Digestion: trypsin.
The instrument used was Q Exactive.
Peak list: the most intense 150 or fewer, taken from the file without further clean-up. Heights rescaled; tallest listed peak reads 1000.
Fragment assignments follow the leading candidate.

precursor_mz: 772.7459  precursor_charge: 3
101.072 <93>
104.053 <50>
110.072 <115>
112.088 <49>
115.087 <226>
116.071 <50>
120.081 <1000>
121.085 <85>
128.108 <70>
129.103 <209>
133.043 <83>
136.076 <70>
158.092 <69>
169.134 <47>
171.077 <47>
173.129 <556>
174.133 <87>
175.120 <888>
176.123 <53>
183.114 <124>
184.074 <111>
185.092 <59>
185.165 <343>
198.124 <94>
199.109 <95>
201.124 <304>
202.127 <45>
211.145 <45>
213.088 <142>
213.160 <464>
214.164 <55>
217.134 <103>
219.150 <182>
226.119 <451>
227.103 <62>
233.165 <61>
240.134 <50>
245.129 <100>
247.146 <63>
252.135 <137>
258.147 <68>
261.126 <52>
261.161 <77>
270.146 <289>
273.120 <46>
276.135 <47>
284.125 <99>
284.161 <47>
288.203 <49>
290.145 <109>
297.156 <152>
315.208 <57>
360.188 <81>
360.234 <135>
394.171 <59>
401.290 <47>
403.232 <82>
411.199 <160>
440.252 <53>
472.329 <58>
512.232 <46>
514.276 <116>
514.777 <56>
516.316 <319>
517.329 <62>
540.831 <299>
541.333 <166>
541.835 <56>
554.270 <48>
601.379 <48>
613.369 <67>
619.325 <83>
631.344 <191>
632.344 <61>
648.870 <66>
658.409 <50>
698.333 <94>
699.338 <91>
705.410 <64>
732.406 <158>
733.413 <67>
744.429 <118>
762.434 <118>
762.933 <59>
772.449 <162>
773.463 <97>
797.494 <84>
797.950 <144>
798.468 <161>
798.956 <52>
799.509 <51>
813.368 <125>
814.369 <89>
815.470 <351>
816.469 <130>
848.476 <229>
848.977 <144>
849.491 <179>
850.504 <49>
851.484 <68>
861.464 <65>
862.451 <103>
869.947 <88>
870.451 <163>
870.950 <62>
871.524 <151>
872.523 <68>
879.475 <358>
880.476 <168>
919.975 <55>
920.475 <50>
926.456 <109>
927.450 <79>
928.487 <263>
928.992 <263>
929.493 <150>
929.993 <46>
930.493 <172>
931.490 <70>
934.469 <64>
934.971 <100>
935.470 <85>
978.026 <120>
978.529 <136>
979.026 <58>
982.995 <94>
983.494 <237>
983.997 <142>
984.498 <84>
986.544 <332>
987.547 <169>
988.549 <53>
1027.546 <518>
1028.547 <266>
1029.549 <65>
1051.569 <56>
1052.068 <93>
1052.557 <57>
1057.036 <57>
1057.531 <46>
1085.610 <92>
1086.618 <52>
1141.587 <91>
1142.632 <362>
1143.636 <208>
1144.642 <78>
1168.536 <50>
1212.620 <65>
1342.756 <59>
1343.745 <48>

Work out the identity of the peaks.
175.120 (y1), 290.145 (y2), 403.232 (y3), 516.316 (y4), 631.344 (y5), 744.429 (y6), 815.470 (y7), 930.493 (y8), 1027.546 (y9), 514.276 (y9^2+), 1141.587 (y10), 1212.620 (y11), 619.325 (b5), 732.406 (b6), 879.475 (b7), 158.092 (y1-NH3), 273.120 (y2-NH3), 198.124 (b2-H2O), 199.109 (b2-NH3), 861.464 (b7-H2O), 862.451 (b7-NH3), 851.484 (a7), 284.125 (internal PDA), 297.156 (internal PQA), 411.199 (internal PQAN), 101.072 (immonium Q), 112.088 (immonium R-NH3), 120.081 (immonium F), 121.085 (immonium F iso1), 176.123 (y1 iso1), 514.777 (y9^2+ iso1), 632.344 (y5 iso1), 733.413 (b6 iso1), 816.469 (y7 iso1), 880.476 (b7 iso1), 931.490 (y8 iso1), 1028.547 (y9 iso1), 1029.549 (y9 iso2)

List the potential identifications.
KSFQQLFPQANPDALDLLDR
Confidence: very likely

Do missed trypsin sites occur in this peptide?
Missed cleavage count: 1; located after K1.

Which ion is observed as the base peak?
The m/z 120.081 peak is immonium F, meaning the immonium ion of phenylalanine.

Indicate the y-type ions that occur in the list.
y1, y2, y3, y4, y5, y6, y7, y8, y9, y10 and y11.